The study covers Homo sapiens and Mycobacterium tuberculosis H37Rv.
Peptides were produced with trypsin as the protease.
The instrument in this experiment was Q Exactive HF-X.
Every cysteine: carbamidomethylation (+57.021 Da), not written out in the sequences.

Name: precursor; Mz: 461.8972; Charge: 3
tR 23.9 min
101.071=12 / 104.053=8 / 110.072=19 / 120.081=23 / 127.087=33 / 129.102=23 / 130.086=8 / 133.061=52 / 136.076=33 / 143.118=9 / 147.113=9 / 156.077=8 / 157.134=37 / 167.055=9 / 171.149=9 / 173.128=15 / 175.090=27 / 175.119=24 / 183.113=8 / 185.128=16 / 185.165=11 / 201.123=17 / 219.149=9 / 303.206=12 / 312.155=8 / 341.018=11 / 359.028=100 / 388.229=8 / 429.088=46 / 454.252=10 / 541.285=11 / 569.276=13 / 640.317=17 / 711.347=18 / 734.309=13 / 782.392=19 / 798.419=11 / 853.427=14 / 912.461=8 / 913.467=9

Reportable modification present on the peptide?
No reportable modification.

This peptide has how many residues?
Residue count: 14.

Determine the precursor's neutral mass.
(m/z − 1.00728) × 3 = 1382.670 Da.

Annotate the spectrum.
a2 (175.090), y1 (175.119), y8 (782.392), immonium H (110.072), y7 (711.347), y6 (640.317), y9 (853.427), y5 (569.276), immonium Q (101.071), y4 (454.252), immonium M (104.053)

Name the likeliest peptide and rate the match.
AMQSLAAAADAAHR
Probability correct: 99%

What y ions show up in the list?
y1, y4, y5, y6, y7, y8 and y9.